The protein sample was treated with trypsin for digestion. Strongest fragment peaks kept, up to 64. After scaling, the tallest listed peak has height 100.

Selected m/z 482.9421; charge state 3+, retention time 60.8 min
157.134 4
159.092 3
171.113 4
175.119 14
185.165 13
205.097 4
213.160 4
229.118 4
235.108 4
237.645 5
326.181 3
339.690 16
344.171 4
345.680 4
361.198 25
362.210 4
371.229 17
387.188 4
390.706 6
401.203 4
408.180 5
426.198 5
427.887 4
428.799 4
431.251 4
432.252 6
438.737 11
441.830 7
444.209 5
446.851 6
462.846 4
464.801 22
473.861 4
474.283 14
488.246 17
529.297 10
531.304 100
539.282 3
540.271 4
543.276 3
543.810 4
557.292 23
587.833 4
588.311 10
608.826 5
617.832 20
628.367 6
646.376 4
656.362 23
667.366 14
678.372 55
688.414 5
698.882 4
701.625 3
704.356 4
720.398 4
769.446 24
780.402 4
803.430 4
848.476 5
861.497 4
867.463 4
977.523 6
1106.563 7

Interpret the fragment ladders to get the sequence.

The precursor at m/z 482.9421 with charge 3+ has a neutral mass of 1445.804 Da.

y series, read from the C-terminus, starting from water plus a proton (19.018):
y1 175.119: +156.101 = R
y2 361.198: +186.079 = W
y3 474.283: +113.085 = L/I
y4 531.304: +57.021 = G
y5 678.372: +147.068 = F
y7 848.476: +170.104 = maybe A + V, or G + L/I; order not shown
y8 977.523: +129.047 = E
y9 1106.563: +129.040 = E
From: last y ion; to: whole peptide (MH+); difference: 340.25 = a gap, left open

The b series goes from the N-terminus, and its starting value is a proton (1.007):
b2 213.160: +212.153 = maybe L/I + V; order not shown
b? 656.362: +443.202 = a gap, left open
b? 769.446: +113.084 = L/I

Joining the ladders at b 213.160 and y 1106.563: 128.10 = K
Joining the ladders at b 656.362 and y 848.476: 57.02 = G

Putting the steps together: {212.153}KEEGLFGLWR. This is not a full sequence. L is written for L/I.

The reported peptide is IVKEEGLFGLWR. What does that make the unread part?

IV accounts for the 212.153 gap (calc. 212.152).
Total: 1445.803 Da calculated, 1445.804 Da from the precursor.

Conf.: 99%
Assigned peaks:
y(1): 175.119
y(2): 361.198
y(3): 474.283
y(3)(2+): 237.645
y(4): 531.304
y(5): 678.372
y(5)(2+): 339.690
y(7): 848.476
y(8): 977.523
y(9): 1106.563
y(10)(2+): 617.832
y(11)(2+): 667.366
b(2): 213.160
b(6): 656.362
b(7): 769.446
b(10)(2+): 543.810
y(2)-NH3: 344.171
y(10)-H2O(2+): 608.826
a(2): 185.165
a(6): 628.367
int GL: 171.113
int FG: 205.097
int KEE: 387.188
int KEEG: 444.209
W immonium: 159.092